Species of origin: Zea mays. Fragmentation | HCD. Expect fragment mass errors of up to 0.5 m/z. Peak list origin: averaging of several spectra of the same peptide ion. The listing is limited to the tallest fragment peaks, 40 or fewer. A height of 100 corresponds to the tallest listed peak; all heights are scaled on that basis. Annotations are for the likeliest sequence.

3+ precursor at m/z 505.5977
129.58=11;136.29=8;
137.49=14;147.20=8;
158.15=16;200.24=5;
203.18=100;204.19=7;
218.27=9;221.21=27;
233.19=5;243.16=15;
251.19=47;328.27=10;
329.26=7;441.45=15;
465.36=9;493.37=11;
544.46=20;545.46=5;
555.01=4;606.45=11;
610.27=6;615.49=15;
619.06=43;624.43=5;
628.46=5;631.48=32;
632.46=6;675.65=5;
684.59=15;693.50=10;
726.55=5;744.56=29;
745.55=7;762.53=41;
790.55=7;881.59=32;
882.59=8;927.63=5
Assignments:
y1 +K	147.20
y2 +A	218.27
y5 +PTQ	544.46
y6 +S	631.48
y7 +L	744.56
y8 +H	881.59
y8^2	441.45
y10^2 +NI	555.01
y12^2 +GA	619.06
y13^2 +M	684.59
y2-18	200.24
y3-18	328.27
y7-18	726.55
y13-18^2	675.65
a2	251.19
a5	493.37
a6	606.45
y5 isotope	545.46
y6 isotope	632.46
y7 isotope	745.55
y8 isotope	882.59
Leading candidate: FMGANIHLSPTQAK
P(correct): 99%
Other contenders: none in contention
Formula: C67H107N19O19S; Calculated monoisotopic mass: 1513.7711 Da; Share of listed intensity explained: 51%; Bond coverage: 9 of 13; Order not fixed by the main ion series: G3-A4, N5-I6, P10-Q12